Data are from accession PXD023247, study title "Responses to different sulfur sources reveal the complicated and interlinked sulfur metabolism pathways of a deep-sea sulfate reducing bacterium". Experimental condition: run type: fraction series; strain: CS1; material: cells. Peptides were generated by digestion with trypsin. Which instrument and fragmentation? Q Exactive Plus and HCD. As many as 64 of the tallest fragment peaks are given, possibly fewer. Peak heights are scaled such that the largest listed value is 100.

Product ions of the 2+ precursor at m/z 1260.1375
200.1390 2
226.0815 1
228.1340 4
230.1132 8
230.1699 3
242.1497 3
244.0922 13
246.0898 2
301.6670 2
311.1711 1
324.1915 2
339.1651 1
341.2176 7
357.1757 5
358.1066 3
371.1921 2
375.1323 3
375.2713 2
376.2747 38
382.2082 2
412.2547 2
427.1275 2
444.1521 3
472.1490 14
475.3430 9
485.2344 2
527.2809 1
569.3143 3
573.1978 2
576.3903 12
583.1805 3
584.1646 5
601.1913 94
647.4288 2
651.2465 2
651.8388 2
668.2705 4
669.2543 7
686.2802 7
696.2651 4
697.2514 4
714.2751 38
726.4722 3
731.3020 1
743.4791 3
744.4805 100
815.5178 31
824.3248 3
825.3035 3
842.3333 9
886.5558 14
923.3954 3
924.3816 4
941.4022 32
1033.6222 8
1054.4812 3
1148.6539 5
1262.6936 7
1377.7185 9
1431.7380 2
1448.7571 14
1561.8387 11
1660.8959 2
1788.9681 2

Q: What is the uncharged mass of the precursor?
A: The calculation (m/z − 1.00728) × 2 returns 2518.260 Da.

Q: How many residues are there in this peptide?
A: It contains 21 residues.

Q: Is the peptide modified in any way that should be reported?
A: Yes, it has a TMT 6/10/11-plex tag on K21.

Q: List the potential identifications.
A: QDMNEIQVLADNDFAAPATVK[TMT6plex] 0.99

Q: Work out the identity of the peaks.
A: 744.4805 (y5), 601.1913 (b5-17), 714.2751 (b6-17), 376.2747 (y1), 941.4022 (b8-17), 815.5178 (y6), 1448.7571 (y12), 472.1490 (b4-17), 886.5558 (y7), 244.0922 (b2), 576.3903 (y3), 1561.8387 (y13), 1377.7185 (y11), 475.3430 (y2), 842.3333 (b7-17), 1033.6222 (y8), 341.2176 (int. IQV), 1262.6936 (y10), 357.1757 (int. NEI), 1148.6539 (y9), 228.1340 (int. QV), 375.1323 (b3), 242.1497 (int. IQ), 1054.4812 (b9-17), 358.1066 (b3-17), 230.1699 (intact tag), 726.4722 (y5-18), 246.0898 (int. MN), 1660.8959 (y14), 412.2547 (int. QVLA), 647.4288 (y4), 1788.9681 (y15), 200.1390 (int. QV-28), 485.2344 (int. NEIQ), 371.1921 (int. EIQ), 1431.7380 (y12-17), 226.0815 (b2-18), 339.1651 (int. NEI-18), 731.3020 (b6), 311.1711 (int. AAPA)

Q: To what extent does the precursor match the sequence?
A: The expected m/z is 1260.1361, making the error +1.1 ppm.

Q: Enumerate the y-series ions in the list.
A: y1, y2, y3, y4, y5, y6, y7, y8, y9, y10, y11, y12, y13, y14 and y15.

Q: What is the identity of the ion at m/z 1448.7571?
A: You are looking at y12 at m/z 1448.7571, which corresponds to the last 12 residues (ADNDFAAPATVK), charge 1+.

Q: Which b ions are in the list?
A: b2, b3 and b6.